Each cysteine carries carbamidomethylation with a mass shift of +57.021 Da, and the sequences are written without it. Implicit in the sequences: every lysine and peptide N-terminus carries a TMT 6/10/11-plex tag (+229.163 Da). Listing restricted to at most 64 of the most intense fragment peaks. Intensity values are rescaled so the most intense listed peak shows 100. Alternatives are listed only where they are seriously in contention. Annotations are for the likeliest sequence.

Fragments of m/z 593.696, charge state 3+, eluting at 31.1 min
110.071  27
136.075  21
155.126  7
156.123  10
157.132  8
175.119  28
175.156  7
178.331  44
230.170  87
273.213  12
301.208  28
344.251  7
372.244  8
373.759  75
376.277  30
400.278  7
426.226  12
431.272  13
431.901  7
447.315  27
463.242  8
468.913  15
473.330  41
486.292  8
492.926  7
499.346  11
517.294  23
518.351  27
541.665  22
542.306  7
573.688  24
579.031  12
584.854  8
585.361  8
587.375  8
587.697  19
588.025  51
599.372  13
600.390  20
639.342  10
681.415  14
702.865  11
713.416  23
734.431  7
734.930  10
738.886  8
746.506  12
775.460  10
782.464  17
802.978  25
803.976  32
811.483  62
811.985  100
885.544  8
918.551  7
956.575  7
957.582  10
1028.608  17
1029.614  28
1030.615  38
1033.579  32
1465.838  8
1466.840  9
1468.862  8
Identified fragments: 175.119 y1 | 230.170 whole tag | 273.213 a1 | 301.208 b1 | 373.759 y4++ | 431.272 y5++ | 517.294 b5++ | 587.697 precursor-H2O+++ | 588.025 precursor-NH3+++ | 746.506 y4 | 918.551 b4 | 1033.579 b5
Best match: AKMEDTLKR (90%)
Chemical formula: C69[13C]12H142N17[15N]3O21S | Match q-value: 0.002 | Measured neutral mass: 1778.066 Da | Order not fixed by the main ion series: K2-E4, T6-K8

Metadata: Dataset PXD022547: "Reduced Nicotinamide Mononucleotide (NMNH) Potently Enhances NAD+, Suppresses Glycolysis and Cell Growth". Organism of origin: Homo sapiens. Sample conditions: material: cultured cells. The digesting enzyme was trypsin. Spectra from Orbitrap Fusion Lumos, fragmentation method HCD.